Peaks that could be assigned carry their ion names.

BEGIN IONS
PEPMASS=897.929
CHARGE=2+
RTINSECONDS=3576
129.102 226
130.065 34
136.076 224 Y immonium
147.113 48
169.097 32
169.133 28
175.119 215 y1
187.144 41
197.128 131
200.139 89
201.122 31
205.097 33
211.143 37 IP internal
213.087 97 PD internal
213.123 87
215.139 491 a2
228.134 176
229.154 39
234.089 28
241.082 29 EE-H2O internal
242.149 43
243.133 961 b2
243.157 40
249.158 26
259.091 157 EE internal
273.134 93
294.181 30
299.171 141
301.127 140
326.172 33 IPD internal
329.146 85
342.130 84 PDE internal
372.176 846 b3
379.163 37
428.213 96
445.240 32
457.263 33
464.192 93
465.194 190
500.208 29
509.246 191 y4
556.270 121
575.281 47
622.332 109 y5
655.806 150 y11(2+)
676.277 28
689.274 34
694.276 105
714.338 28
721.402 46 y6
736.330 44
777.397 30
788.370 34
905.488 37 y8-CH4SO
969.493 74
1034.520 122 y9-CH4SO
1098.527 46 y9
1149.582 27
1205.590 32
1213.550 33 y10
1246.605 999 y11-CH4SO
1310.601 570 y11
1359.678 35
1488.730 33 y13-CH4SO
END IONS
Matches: {"IEEIPDETM[Oxidation]VIGNYR": "confident, 99%"}
Mods: oxidation on M9; Elemental formula: C77H123N19O28S; Calculated monoisotopic mass: 1793.8506 Da; Cleavages seen: 9 of 14

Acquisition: Sample origin: Homo sapiens. Sample conditions: clinical group: rheumatoid arthritis; material: CD14+ monocytes; treatment: tocilizumab; time: 4 months; method: LC-MS/MS Q Exactive. Fragmentation: HCD.